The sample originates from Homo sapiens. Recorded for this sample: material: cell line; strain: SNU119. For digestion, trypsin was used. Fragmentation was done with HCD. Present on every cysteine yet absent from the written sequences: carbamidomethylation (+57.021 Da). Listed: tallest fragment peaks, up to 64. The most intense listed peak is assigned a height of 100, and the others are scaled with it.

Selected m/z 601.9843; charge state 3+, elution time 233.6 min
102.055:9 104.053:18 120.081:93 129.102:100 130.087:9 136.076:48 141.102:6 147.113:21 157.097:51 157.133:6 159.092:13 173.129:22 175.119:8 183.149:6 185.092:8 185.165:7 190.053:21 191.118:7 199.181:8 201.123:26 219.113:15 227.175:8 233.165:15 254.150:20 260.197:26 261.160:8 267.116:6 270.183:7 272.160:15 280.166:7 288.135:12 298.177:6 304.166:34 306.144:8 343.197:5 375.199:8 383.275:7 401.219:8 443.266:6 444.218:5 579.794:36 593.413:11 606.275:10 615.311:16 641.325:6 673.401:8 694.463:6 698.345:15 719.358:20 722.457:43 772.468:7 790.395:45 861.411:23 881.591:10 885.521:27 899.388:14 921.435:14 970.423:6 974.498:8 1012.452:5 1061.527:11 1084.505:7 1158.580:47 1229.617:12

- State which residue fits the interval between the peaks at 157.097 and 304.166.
  With a residue mass of 147.068, phenylalanine (F) matches the gap of 147.069.

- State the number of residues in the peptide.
  16 residues long.

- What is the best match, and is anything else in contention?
  [Carbamyl]-IFASIAPSIYGHEDIK
Confidence: firm

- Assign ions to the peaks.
  y1 (147.113); y2 (260.197); y5 (641.325); y6 (698.345); y7 (861.411); y8 (974.498); y9 (1061.527); y10 (1158.580); y10^2+ (579.794); y11 (1229.617); y11^2+ (615.311); b1 (157.097); b2 (304.166); b3 (375.199); y1-NH3 (130.087); a1 (129.102); internal-SI-CO (173.129); internal-PS (185.092); internal-FA-CO (191.118); internal-SI (201.123); internal-FA (219.113); internal-ASI-H2O (254.150); internal-ASI (272.160); internal-PSI-H2O (280.166); internal-FAS-H2O (288.135); internal-PSI (298.177); internal-FAS (306.144); internal-ASIA (343.197); imm(E) (102.055); imm(F) (120.081); imm(Y) (136.076)

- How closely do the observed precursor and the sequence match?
  Calculated m/z: 601.9807; error: +6.0 ppm.

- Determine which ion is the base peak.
  The signal at m/z 129.102 corresponds to a1, namely the first residue (I), charge 1+, minus CO.

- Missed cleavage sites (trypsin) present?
  It has none.